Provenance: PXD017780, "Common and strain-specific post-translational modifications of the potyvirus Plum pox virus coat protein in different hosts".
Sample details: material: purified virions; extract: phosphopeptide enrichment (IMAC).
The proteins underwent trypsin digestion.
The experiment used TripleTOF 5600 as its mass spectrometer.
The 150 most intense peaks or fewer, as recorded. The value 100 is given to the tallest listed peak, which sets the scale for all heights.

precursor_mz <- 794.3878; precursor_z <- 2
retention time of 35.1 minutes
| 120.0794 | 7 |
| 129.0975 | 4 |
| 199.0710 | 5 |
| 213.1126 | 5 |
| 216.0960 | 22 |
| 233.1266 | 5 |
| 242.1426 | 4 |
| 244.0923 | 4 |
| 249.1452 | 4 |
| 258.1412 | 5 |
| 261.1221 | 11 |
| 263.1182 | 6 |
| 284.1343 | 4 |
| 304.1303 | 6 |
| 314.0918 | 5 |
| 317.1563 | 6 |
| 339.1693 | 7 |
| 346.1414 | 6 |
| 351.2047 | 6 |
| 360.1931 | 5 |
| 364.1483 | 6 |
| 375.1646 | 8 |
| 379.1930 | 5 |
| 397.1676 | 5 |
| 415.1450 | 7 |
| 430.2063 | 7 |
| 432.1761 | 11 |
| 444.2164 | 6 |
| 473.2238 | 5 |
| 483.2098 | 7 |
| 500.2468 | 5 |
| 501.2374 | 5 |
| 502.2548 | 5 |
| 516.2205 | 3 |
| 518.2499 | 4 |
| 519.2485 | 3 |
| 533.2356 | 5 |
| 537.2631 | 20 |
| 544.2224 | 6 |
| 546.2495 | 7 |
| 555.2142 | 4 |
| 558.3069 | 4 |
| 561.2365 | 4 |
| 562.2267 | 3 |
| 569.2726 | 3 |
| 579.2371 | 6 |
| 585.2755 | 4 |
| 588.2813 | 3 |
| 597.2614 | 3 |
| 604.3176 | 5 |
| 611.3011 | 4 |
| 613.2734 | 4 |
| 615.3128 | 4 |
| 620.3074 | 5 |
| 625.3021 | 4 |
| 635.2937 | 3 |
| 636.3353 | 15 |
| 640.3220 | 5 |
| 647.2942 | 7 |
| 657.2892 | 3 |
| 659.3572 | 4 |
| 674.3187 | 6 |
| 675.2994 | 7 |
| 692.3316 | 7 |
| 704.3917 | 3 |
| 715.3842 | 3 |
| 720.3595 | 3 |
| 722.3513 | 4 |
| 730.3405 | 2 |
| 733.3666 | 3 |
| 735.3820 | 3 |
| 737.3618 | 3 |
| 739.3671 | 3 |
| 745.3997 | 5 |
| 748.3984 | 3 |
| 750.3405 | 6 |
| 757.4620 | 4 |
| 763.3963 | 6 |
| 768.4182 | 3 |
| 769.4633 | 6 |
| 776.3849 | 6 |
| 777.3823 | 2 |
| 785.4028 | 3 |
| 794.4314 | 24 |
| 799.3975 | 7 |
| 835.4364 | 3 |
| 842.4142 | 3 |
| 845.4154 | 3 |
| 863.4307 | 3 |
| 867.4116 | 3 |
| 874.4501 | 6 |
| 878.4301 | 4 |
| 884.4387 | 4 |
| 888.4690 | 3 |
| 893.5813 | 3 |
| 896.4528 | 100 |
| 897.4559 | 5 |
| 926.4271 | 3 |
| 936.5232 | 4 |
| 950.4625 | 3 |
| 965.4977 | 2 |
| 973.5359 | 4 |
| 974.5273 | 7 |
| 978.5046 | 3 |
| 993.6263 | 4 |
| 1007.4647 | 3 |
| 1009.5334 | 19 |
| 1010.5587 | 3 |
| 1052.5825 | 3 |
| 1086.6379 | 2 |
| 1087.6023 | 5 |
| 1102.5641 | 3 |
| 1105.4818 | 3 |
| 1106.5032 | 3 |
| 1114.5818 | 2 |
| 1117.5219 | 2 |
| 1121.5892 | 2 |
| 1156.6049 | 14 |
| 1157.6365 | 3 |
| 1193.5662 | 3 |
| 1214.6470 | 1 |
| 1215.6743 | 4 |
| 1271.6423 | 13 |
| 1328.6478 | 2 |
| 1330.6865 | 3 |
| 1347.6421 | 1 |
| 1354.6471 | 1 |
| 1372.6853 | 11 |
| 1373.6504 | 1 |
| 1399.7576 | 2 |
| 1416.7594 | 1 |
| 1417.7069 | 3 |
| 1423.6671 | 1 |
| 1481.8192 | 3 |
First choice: TNTDFLPYVGEGFK
Confidence: confident, 99%
Mods: none | Intensity explained: 44% | Backbone bonds with an ion: 9 of 13 | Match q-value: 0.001 | Neutral mass: 1586.761 Da | Residues the ladder does not order: T1-N2, G10-E11, G12-K14
Identified fragments: imm F at 120.08 | b2-NH3 at 199.07 | b2 at 216.10 | int(PY-CO) at 233.13 | int(GEG) at 244.09 | int(PY) at 261.12 | int(TDF-H2O) at 346.14 | y3 at 351.20 | int(PYV) at 360.19 | int(TDF) at 364.15 | b4-NH3 at 415.15 | b4 at 432.18 | y5 at 537.26 | b5-H2O at 561.24 | b5 at 579.24 | y6 at 636.34 | b6-H2O at 674.32 | b6-NH3 at 675.30 | b6 at 692.33 | y7 at 799.40 | y8-H2O at 878.43 | y8 at 896.45 | y8 isotope at 897.46 | y9 at 1009.53 | y10 at 1156.60 | y11 at 1271.64 | y12-H2O at 1354.65 | y12 at 1372.69 | b13-H2O at 1423.67